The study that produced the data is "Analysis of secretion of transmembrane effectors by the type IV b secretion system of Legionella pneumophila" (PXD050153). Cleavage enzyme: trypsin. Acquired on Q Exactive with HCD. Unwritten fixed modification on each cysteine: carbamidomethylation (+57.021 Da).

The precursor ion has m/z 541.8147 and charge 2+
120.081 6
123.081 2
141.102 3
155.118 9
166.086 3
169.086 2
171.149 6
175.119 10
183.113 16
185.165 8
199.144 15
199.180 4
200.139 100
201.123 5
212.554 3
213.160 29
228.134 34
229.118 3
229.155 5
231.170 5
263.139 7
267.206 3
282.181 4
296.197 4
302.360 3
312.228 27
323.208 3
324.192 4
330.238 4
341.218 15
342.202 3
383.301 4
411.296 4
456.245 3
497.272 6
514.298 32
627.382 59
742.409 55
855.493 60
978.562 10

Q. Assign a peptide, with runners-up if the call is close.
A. NLLDLPLER
Confidence in the match: very strong

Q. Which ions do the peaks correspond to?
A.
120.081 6 unassigned
123.081 2 unassigned
141.102 3 unassigned
155.118 9 unassigned
166.086 3 unassigned
169.086 2 unassigned
171.149 6 unassigned
175.119 10 y1
183.113 16 unassigned
185.165 8 unassigned
199.144 15 unassigned
199.180 4 unassigned
200.139 100 a2
201.123 5 LD-CO internal
212.554 3 unassigned
213.160 29 unassigned
228.134 34 b2
229.118 3 LD internal
229.155 5 unassigned
231.170 5 unassigned
263.139 7 unassigned
267.206 3 unassigned
282.181 4 unassigned
296.197 4 unassigned
302.360 3 unassigned
312.228 27 unassigned
323.208 3 b3-H2O
324.192 4 b3-NH3
330.238 4 unassigned
341.218 15 b3
342.202 3 LLD internal
383.301 4 unassigned
411.296 4 unassigned
456.245 3 b4
497.272 6 y4-NH3
514.298 32 y4
627.382 59 y5
742.409 55 y6
855.493 60 y7
978.562 10 unassigned